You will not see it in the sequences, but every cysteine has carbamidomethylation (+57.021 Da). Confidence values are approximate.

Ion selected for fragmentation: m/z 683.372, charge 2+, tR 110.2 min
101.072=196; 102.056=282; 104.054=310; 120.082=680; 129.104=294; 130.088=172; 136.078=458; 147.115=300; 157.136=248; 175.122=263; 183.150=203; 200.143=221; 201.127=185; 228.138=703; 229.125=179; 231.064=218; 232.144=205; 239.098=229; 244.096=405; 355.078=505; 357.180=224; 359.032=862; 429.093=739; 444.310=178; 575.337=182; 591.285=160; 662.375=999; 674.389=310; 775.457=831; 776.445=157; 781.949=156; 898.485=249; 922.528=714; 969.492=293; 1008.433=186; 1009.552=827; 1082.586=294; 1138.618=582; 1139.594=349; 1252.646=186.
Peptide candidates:
  INESFISMVIGR (confident)
Molecular formula: C60H100N16O18S
Backbone bonds with an ion: 9 of 11
From protein: WASH complex subunit 5 (WASHC5, Q12768)
Organism: Homo sapiens
Observed mass: 1364.729 Da
Termini: one end was not made by the enzyme
Stretches of unproven order: M8-I10
Peaks accounted for: {"imm. E": 102.056, "imm. M": 104.054, "imm. F": 120.082, "y1": 175.122, "a2": 200.143, "int. IS": 201.127, "b2": 228.138, "y2": 232.144, "int. NE": 244.096, "b3": 357.180, "y5": 575.337, "b5": 591.285, "y6": 662.375, "y7": 775.457, "y8": 922.528, "y9": 1009.552, "y10": 1138.618, "y11": 1252.646}

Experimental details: The sample derives from Homo sapiens. Conditions of this sample: strain: HK-2; material: cells. Protein digestion was performed with trypsin. The peptide ions were fragmented by HCD; the mass spectrometer was Q Exactive.